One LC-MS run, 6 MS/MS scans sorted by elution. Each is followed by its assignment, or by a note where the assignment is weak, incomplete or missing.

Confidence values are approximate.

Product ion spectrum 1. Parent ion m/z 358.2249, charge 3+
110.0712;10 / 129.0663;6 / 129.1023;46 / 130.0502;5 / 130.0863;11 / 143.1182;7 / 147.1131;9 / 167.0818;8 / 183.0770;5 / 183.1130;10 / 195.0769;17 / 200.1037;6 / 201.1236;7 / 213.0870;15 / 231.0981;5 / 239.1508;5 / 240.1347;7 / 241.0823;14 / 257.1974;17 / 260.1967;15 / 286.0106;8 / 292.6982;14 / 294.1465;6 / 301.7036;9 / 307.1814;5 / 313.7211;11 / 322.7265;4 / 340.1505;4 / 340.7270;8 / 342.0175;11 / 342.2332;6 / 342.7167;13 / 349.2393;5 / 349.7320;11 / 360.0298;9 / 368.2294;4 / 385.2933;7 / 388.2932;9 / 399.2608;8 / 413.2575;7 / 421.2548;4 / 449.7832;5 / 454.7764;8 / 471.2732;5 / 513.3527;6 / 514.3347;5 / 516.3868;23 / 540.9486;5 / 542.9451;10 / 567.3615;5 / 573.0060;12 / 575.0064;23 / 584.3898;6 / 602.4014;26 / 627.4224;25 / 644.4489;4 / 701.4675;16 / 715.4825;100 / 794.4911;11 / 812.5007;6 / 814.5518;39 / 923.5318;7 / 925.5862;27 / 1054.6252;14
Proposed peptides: none found
Precursor neutral mass: 1071.653 Da

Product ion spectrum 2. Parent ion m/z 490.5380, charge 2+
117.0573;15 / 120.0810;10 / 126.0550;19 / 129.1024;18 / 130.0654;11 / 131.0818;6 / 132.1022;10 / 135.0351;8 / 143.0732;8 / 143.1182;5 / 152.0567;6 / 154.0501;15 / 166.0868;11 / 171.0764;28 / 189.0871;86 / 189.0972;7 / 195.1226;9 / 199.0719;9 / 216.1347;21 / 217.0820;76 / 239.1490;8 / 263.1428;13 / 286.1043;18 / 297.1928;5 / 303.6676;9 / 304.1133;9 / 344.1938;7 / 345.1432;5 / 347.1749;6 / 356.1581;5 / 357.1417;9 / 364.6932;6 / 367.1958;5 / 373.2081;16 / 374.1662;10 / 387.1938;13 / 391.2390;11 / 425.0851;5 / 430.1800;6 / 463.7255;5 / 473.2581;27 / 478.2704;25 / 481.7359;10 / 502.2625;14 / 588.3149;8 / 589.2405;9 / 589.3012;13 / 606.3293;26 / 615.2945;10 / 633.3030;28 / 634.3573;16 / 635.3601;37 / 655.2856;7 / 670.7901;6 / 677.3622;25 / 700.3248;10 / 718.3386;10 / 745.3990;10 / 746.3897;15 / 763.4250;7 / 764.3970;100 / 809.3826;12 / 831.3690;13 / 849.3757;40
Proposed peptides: none found
Precursor neutral mass: 979.061 Da
Seems to contain ions of: SESAQSKML/2 at m/z 490.74, with 132.1022 (y1+), 217.0820 (b2+), 263.1428 (y2+), 304.1133 (b3+), 391.2390 (y3+), 478.2704 (y4+), 606.3293 (y5+), 677.3622 (y6+), 718.3386 (b7+), 764.3970 (y7+), 849.3757 (b8+)

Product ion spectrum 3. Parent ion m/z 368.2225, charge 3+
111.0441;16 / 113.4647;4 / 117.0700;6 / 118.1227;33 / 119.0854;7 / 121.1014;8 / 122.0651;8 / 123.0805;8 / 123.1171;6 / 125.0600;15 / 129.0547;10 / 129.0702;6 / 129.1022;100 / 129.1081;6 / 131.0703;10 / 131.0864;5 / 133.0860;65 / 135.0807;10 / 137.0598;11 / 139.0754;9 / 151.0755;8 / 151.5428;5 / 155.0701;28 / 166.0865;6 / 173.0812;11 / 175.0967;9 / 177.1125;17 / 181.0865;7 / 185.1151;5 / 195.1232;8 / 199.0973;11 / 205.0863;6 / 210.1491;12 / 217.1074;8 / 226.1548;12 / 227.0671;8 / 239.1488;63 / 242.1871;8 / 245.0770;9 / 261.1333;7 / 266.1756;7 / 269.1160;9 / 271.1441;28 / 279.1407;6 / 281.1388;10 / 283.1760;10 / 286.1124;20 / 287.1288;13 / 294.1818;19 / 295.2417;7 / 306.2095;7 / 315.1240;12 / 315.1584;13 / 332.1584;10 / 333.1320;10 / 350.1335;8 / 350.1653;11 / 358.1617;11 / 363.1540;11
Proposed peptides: no reliable match
Precursor neutral mass: 1101.646 Da

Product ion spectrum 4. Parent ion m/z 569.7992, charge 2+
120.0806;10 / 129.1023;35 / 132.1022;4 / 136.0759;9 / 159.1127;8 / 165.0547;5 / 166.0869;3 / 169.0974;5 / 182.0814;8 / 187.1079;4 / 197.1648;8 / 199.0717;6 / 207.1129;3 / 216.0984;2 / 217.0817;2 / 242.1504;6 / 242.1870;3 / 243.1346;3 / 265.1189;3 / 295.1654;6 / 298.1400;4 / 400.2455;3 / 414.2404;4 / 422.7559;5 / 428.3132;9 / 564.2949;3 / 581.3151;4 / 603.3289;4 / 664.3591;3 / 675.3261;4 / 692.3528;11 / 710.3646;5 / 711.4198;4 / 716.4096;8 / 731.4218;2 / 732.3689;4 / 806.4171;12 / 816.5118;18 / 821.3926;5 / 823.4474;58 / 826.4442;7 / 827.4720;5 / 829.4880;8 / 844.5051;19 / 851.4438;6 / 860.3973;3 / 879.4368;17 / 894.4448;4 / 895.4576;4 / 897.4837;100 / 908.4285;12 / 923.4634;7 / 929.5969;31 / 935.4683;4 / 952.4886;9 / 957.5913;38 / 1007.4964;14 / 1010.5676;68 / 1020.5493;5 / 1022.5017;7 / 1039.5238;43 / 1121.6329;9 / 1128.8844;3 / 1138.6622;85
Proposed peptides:
#1 VSEPRYFQL - 98%
Calculated mass: 1137.5819 Da; Cleavages seen: 6 of 8; Precursor neutral mass: 1137.584 Da
Annotated peaks: 120.0806 (F immonium), 132.1022 (y1+), 136.0759 (Y immonium), 159.1127 (a2+), 169.0974 (b2-H2O+), 187.1079 (b2+), 242.1504 (y2-H2O+), 243.1346 (y2-NH3+), 298.1400 (b3-H2O+), 564.2949 (PRYF internal), 692.3528 (PRYFQ internal), 732.3689 (b6+), 806.4171 (y6-NH3+), 823.4474 (y6+), 851.4438 (a7+), 879.4368 (b7+), 935.4683 (y7-NH3+), 952.4886 (y7+), 1007.4964 (b8+), 1022.5017 (y8-NH3+), 1039.5238 (y8+)
Probable second peptide in the scan: KIADRFLLY/2 at m/z 569.83, with 182.0814 (y1+), 242.1870 (b2+), 295.1654 (y2+), 711.4198 (y5+), 731.4218 (b6+), 826.4442 (y6+), 844.5051 (b7+), 897.4837 (y7+), 957.5913 (b8+), 1010.5676 (y8+)

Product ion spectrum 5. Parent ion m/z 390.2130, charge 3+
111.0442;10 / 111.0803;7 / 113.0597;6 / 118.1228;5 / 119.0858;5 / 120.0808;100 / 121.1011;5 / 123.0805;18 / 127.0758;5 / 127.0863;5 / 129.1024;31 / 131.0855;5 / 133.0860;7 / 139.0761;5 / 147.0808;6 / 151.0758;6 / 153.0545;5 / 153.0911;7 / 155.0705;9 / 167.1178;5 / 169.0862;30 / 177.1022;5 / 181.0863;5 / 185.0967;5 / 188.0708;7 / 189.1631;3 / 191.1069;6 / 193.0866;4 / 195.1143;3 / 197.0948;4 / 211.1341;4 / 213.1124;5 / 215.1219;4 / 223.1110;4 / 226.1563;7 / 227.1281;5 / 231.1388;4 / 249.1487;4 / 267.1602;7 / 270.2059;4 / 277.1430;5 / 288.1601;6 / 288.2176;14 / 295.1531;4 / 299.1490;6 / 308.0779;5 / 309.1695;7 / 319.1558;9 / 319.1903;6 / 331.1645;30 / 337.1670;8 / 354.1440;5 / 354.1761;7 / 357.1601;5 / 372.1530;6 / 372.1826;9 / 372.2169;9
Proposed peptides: none found
Precursor neutral mass: 1167.617 Da

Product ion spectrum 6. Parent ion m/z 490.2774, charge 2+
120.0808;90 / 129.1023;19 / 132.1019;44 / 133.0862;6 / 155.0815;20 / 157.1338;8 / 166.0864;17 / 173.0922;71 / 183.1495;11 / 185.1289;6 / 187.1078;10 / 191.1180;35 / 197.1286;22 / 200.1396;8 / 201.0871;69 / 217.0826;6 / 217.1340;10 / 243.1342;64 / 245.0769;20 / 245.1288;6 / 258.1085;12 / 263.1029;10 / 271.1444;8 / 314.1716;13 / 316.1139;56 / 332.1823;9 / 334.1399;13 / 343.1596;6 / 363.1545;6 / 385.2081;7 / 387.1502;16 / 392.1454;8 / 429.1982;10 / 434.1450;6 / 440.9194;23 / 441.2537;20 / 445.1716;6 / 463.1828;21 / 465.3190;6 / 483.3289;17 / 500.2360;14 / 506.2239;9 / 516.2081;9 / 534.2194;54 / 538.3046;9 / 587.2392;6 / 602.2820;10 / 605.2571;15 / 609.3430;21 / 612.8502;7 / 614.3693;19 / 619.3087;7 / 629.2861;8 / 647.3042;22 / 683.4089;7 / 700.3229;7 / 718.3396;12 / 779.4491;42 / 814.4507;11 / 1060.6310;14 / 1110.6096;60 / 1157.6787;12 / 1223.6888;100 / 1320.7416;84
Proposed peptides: none found
Precursor neutral mass: 978.540 Da
Seems to contain ions of: AEGLAKLMF/2 at m/z 490.27, with 166.0864 (y1+), 201.0871 (b2+), 258.1085 (b3+), 538.3046 (y4+), 609.3430 (y5+), 683.4089 (b7+), 779.4491 (y7+), 814.4507 (b8+)

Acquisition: The specimen is from Homo sapiens. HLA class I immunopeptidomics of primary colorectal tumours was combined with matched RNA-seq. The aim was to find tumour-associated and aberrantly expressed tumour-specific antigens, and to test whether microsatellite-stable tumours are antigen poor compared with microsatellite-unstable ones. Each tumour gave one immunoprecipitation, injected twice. Experimental condition: material: primary tumor tissue (sigmoid colon); clinical group: colon adenocarcinoma; extract: HLA class I peptides (W6/32 immunoprecipitation). Measurement was carried out with no protease digestion. The spectra were recorded on Orbitrap Ascend.